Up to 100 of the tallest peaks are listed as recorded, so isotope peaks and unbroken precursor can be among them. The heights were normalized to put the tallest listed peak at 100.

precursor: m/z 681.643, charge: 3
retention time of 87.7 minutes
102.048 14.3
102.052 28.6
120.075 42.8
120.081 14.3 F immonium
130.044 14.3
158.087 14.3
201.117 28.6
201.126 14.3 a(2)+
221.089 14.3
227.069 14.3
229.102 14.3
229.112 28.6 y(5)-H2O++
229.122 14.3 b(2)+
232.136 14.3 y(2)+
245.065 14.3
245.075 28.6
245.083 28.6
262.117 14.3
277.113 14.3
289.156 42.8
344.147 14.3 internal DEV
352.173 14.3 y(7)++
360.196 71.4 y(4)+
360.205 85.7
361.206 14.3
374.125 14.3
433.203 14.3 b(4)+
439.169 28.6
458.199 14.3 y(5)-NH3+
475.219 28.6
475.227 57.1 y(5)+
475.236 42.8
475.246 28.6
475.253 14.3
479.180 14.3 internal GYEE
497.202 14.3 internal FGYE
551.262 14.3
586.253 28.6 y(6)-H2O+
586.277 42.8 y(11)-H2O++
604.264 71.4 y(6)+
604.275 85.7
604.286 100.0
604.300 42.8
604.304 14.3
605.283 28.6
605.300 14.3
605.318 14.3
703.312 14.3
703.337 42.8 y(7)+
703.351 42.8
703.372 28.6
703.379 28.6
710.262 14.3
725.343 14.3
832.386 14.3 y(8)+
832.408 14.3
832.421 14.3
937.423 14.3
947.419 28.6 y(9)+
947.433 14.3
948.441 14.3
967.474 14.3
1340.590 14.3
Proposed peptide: DLFGYEELEDEVEDAGGR (firm)
Molecular formula: C87H127N21O36; Monoisotopic mass: 2041.8753 Da; Explained intensity: 32%; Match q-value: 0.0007; From protein: S1 motif domain-containing protein (CHLRE_09g403182v5, A0A2K3DF59); Taxon: Chlamydomonas reinhardtii; Neutral mass: 2041.907 Da; Stretches of unproven order: D1-L2, F3-G4, Y5-E9, A15-G16, G17-R18

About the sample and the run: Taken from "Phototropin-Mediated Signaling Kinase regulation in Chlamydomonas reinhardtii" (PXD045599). The sample was prepared from Chlamydomonas reinhardtii. Proteins were proteolysed with trypsin. Instrument: TripleTOF 5600.